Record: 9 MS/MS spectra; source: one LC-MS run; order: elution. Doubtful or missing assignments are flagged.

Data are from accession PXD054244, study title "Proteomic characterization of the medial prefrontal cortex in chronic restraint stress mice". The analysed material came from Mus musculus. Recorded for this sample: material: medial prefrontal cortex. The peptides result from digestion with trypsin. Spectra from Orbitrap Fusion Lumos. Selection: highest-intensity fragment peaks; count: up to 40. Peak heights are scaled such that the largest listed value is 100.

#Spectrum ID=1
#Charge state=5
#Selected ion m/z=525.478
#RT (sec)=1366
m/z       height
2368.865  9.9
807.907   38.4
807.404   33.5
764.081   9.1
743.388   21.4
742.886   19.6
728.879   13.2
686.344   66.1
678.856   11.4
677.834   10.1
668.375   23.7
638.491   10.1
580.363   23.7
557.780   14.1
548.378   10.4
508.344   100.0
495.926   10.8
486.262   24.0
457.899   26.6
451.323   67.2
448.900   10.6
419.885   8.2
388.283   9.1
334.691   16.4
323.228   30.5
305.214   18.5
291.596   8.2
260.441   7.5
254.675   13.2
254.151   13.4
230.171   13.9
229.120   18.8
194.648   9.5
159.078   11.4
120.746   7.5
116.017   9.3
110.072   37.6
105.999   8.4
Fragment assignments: 451.323 [y1] | 508.344 [y2] | 254.675 [y2^2] | 668.375 [y3] | 334.691 [y3^2] | 419.885 [b9^3] | 686.344 [b10^2] | 457.899 [b10^3] | 742.886 [b11^2] | 807.404 [b12^2] | 677.834 [b10-NH3^2] | 159.078 [internal GT] | 110.072 [imm H] | 305.214 [whole tag] | 743.388 [b11^2 M+1] | 807.907 [b12^2 M+1]
Leading candidate: [+304.2071]-TGVHHYSGNNIELGTAC[+57.0215]GK[+304.2071] (0.90)
Mods: a TMTpro tag on the N-terminus, carbamidomethylation on C17 and a TMTpro tag on K19 | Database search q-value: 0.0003 | Order not shown by the fragments: T1-N9, L13-A16

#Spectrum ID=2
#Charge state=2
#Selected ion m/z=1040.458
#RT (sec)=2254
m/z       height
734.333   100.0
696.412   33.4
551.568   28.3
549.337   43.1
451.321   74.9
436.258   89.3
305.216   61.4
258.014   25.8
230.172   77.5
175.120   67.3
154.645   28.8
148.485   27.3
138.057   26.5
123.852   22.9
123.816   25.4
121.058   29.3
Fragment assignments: 175.120 [y1] | 734.333 [y6] | 436.258 [b1] | 549.337 [b2] | 696.412 [b3] | 305.216 [whole tag]
Leading candidate: [+304.2071]-MLFC[+57.0215]SC[+57.0215]QDQAC[+57.0215]AER (0.90)
Mods: a TMTpro tag on the N-terminus, carbamidomethylation on C4, carbamidomethylation on C6 and carbamidomethylation on C11 | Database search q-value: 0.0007 | Order not shown by the fragments: C4-D8, Q9-E13

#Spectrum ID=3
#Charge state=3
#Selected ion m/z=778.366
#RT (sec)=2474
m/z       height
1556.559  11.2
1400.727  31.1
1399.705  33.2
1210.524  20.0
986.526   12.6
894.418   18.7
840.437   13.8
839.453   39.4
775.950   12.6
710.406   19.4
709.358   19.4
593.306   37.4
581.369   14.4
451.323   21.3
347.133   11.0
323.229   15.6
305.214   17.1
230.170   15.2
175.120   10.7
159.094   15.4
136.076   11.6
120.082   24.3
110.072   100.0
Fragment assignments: 175.120 [y1] | 593.306 [y5] | 894.418 [y7] | 1210.524 [y10] | 581.369 [b2] | 710.406 [b3] | 839.453 [b4] | 986.526 [b5] | 110.072 [imm H] | 120.082 [imm F] | 136.076 [imm Y] | 159.094 [imm W] | 305.214 [whole tag]
Leading candidate: [+304.2071]-YIEEFHSNDWDYASPR (0.99)
Mods: a TMTpro tag on the N-terminus | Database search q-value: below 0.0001 | Order not shown by the fragments: Y1-I2, S7-D9, W10-D11, Y12-P15

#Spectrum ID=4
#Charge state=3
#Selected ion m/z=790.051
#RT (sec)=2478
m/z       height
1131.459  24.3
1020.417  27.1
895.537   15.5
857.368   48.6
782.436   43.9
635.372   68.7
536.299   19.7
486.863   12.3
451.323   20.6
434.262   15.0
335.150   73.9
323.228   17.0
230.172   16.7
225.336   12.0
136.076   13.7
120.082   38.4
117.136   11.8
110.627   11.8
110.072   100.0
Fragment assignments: 335.150 [y2] | 857.368 [y6] | 1020.417 [y7] | 536.299 [b3] | 635.372 [b4] | 782.436 [b5] | 895.537 [b6] | 1131.459 [y8-NH3] | 110.072 [imm H] | 120.082 [imm F] | 136.076 [imm Y]
Leading candidate: [+304.2071]-SGSVFLTSHQYPFYDC[+57.0215]R (0.90)
Mods: a TMTpro tag on the N-terminus and carbamidomethylation on C16 | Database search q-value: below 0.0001 | Order not shown by the fragments: S1-S3, T7-Q10, P12-D15, C16-R17

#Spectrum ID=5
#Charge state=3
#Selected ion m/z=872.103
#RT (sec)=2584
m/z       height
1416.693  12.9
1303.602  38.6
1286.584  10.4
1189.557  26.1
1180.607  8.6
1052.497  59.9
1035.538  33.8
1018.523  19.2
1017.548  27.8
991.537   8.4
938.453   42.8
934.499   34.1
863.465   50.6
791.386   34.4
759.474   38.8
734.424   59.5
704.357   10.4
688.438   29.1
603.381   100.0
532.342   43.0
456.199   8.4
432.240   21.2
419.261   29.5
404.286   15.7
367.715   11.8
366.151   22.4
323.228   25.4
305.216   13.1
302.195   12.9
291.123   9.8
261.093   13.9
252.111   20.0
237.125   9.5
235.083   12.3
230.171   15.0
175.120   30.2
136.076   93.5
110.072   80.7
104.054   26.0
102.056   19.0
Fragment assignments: 175.120 [y1] | 704.357 [y5] | 791.386 [y6] | 938.453 [y7] | 1052.497 [y8] | 1189.557 [y9] | 1303.602 [y10] | 1416.693 [y11] | 419.261 [b1] | 532.342 [b2] | 603.381 [b3] | 734.424 [b4] | 863.465 [b5] | 934.499 [b6] | 1035.538 [b7] | 1286.584 [y10-NH3] | 1017.548 [b7-H2O] | 1018.523 [b7-NH3] | 1180.607 [b8-H2O] | 252.111 [internal NH] | 261.093 [internal ME] | 366.151 [internal NHN] | 102.056 [imm E] | 104.054 [imm M] | 110.072 [imm H] | 136.076 [imm Y] | 305.216 [whole tag]
Leading candidate: [+304.2071]-NLAMEATYINHNFSQQC[+57.0215]LR (0.99)
Mods: a TMTpro tag on the N-terminus and carbamidomethylation on C17 | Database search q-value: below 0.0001 | Order not shown by the fragments: Q15-L18

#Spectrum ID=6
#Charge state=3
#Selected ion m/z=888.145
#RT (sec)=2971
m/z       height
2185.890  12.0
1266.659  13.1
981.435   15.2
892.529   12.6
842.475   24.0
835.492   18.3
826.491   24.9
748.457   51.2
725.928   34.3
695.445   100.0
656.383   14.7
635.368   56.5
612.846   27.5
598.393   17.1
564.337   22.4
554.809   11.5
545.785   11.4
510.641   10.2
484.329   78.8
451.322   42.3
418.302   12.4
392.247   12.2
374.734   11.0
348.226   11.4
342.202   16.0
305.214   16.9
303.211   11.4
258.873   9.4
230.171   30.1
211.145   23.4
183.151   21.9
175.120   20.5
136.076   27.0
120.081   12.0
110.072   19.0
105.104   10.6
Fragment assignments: 451.322 [y1] | 598.393 [y2] | 695.445 [y3] | 348.226 [y3^2] | 826.491 [y4] | 392.247 [b1] | 564.337 [b3] | 635.368 [b4] | 748.457 [b5] | 835.492 [b6] | 1266.659 [b11] | 183.151 [internal PI-CO] | 211.145 [internal PI] | 120.081 [imm F] | 305.214 [whole tag]
Leading candidate: [+304.2071]-STAALSGDTASC[+57.0215]SPIIMPFK[+304.2071] (0.99)
Mods: a TMTpro tag on the N-terminus, carbamidomethylation on C12 and a TMTpro tag on K20 | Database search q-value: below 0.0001 | Order not shown by the fragments: T2-A3, G7-S11, C12-I16

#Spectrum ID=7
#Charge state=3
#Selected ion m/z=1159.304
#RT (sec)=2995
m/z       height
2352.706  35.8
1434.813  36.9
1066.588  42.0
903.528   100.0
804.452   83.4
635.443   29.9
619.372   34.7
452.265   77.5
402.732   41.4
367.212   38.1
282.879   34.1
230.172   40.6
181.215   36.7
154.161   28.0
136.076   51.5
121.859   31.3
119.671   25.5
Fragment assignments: 804.452 [b4] | 402.732 [b4^2] | 903.528 [b5] | 452.265 [b5^2] | 1066.588 [b6] | 136.076 [imm Y]
Leading candidate: [+304.2071]-LDDRVYAMC[+57.0215]QMK[+304.2071]SQPLVHLMK[+304.2071] (0.60)

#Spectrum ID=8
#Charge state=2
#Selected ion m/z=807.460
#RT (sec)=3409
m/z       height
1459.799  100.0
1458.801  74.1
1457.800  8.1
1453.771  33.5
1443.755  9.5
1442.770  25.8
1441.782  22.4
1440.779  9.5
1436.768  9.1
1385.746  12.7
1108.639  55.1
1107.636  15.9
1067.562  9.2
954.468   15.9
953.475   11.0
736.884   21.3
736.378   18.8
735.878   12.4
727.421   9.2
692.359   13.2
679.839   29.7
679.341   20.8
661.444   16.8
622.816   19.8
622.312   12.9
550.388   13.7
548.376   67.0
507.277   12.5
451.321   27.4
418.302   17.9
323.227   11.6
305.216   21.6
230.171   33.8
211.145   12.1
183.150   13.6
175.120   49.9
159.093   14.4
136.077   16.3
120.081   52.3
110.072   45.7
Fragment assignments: 175.120 [y1] | 661.444 [y5] | 1107.636 [y9] | 507.277 [b2] | 692.359 [b4] | 953.475 [b6] | 120.081 [imm F] | 305.216 [whole tag]
Leading candidate: [+304.2071]-SDANNFLILFR (0.90)
Mods: a TMTpro tag on the N-terminus | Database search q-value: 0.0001 | Order not shown by the fragments: S1-D2, A3-N4, N5-F6, L7-F10

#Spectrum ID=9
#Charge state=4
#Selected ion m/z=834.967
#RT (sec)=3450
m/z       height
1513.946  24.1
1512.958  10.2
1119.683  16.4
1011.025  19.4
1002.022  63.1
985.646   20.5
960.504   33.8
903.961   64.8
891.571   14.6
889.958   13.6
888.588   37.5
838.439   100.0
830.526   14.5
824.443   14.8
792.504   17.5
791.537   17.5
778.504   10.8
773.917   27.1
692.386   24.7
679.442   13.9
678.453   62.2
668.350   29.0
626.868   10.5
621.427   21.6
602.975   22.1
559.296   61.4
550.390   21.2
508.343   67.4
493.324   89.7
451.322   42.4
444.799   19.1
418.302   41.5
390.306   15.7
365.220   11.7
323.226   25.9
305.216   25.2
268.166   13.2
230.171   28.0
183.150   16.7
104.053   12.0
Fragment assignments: 451.322 [y1] | 508.343 [y2] | 621.427 [y3] | 678.453 [y4] | 791.537 [y5] | 888.588 [y6] | 444.799 [y6^2] | 985.646 [y7] | 493.324 [y7^2] | 418.302 [b1] | 390.306 [a1] | 268.166 [internal PLG] | 365.220 [internal PPLG] | 104.053 [imm M] | 305.216 [whole tag]
Leading candidate: [+304.2071]-ISYNDMFEMLK[+304.2071]HM[+15.9949]SPPLGLGK[+304.2071] (0.40) or [+304.2071]-ISYNDM[+15.9949]FEMLK[+304.2071]HMSPPLGLGK[+304.2071] (0.30) or [+304.2071]-ISYNDMFEM[+15.9949]LK[+304.2071]HMSPPLGLGK[+304.2071] (0.20)
Another precursor seems to contribute: [+304.2071]-LFGGLVLDVK[+304.2071] (2+), giving 550.390 [y2] | 778.504 [y4] | 792.504 [b5] | 891.571 [b6] | 1119.683 [b8]